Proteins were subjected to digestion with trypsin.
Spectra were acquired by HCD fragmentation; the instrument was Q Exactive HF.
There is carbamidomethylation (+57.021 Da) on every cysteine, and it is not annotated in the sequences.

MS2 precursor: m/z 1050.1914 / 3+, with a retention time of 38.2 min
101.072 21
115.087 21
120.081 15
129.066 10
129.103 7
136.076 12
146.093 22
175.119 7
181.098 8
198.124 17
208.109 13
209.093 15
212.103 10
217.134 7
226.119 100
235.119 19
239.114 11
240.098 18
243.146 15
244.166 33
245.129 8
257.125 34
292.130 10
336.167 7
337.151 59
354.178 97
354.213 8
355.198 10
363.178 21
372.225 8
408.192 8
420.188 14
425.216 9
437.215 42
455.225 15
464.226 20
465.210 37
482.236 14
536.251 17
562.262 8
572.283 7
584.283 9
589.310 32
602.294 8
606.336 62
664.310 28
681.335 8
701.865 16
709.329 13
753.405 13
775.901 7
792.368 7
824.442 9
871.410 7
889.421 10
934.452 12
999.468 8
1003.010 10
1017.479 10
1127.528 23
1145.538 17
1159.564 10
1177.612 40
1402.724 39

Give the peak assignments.
y2 at 244.166, y3 at 372.225, y5 at 606.336, y6 at 753.405, y7 at 824.442, y10 at 1177.612, y10^2 at 589.310, y12 at 1402.724, y12^2 at 701.865, b2 at 226.119, b3 at 354.178, b4 at 482.236, b7 at 889.421, b8 at 1017.479, b9 at 1145.538, y1-H2O at 129.103, y3-H2O at 354.213, y3-NH3 at 355.198, b2-H2O at 208.109, b2-NH3 at 209.093, b3-H2O at 336.167, b3-NH3 at 337.151, b4-H2O at 464.226, b4-NH3 at 465.210, b5-NH3 at 562.262, b6-NH3 at 709.329, b7-H2O at 871.410, b8-H2O at 999.468, b9-H2O at 1127.528, a1 at 101.072, a2 at 198.124, int PF-CO at 217.134, int PH at 235.119, int PF at 245.129, int QQ at 257.125, int YQ at 292.130, int PHQ at 363.178, int PFY at 408.192, int YQQ at 420.188, int PQQA at 425.216, int PQQT at 455.225, int QPFY at 536.251, int PQQAF at 572.283, int PQQTF at 602.294, int PFYQQ at 664.310, immonium F at 120.081, immonium Y at 136.076

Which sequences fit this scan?
#1 QPQQPFYQQPQQTFPQPQQAFPHQPK | 0.99

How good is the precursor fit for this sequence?
The expected m/z is 1050.1844, making the error +6.6 ppm.

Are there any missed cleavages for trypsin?
Count: 0.

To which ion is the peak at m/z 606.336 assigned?
Ion y5 is the peak at m/z 606.336: the last 5 residues (PHQPK), charge 1+.